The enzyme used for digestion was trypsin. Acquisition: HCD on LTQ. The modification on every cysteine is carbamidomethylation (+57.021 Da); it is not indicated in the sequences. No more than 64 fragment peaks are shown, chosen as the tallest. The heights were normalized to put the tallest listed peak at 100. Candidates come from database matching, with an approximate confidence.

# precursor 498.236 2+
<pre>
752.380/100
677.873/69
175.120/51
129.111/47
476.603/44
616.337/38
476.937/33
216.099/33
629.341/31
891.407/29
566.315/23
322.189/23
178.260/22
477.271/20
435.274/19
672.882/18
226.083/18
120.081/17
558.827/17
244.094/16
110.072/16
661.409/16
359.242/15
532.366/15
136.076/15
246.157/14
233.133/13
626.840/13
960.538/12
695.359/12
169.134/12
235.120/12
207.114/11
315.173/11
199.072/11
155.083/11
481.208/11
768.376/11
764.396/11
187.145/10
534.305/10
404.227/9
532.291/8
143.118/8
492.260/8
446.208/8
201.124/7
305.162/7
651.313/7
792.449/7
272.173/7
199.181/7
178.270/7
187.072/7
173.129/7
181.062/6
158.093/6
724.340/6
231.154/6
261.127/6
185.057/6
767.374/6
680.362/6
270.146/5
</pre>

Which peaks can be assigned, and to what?
- y1, 175.12
- y2, 322.19
- y3, 435.27
- y4, 566.32
- y5, 695.36
- y6, 752.38
- b2, 244.09
- y1-17, 158.09
- y2-17, 305.16
- b2-18, 226.08
- a2, 216.10
- imm F, 120.08

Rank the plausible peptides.
1. NEGEMIFR (99%)

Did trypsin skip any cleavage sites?
There are none.

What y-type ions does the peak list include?
y1, y2, y3, y4, y5 and y6.

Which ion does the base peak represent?
m/z 752.380 represents y6, namely the last 6 residues (GEMIFR), charge 1+.